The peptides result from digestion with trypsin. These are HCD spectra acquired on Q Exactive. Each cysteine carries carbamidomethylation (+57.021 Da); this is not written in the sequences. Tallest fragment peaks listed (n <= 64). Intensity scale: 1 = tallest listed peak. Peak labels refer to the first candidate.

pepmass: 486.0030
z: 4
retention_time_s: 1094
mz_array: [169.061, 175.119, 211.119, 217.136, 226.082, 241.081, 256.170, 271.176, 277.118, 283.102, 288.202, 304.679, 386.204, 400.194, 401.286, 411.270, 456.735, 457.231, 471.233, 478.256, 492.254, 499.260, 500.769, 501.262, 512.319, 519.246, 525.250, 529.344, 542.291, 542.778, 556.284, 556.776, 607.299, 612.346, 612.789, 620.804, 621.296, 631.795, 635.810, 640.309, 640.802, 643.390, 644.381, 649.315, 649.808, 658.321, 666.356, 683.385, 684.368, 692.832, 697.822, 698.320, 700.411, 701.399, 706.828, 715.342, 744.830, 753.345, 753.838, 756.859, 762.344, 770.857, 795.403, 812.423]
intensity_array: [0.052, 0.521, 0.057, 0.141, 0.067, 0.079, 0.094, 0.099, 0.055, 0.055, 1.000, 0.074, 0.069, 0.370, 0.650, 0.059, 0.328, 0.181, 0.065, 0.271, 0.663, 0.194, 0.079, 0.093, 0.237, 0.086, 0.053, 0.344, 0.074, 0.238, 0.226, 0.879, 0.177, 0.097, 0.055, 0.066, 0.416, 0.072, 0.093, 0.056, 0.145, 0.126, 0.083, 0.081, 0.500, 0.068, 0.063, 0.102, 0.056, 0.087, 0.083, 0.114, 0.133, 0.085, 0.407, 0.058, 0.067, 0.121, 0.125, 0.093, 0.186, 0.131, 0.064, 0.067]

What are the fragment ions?
175.119 -> y1; 211.119 -> b2-NH3; 271.176 -> y2-NH3; 288.202 -> y2; 400.194 -> b7²⁺; 401.286 -> y3; 456.735 -> b8²⁺; 471.233 -> b4; 492.254 -> b9²⁺; 512.319 -> y4-H2O; 556.284 -> b10²⁺; 620.804 -> b11²⁺; 640.309 -> b12-H2O²⁺; 640.802 -> b12-NH3²⁺; 649.315 -> b12²⁺; 683.385 -> y6-H2O; 684.368 -> y6-NH3; 697.822 -> b13-NH3²⁺; 698.320 -> b13-NH3²⁺ 13C; 701.399 -> y6; 762.344 -> b14-NH3²⁺; 770.857 -> b14²⁺; 812.423 -> y7-H2O

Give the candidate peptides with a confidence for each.
ARNEGRDLAQEGNEIIR (99%)

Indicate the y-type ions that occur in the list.
y1, y2, y3 and y6.

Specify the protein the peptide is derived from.
Ribulose bisphosphate carboxylase large chain (rbcL, Q3C1J4, Nicotiana sylvestris), residues 430 to 446; the same sequence is also encoded elsewhere (other genes: 1).

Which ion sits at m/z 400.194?
That's b7²⁺ at m/z 400.194, in other words the first 7 residues (ARNEGRD), charge 2+.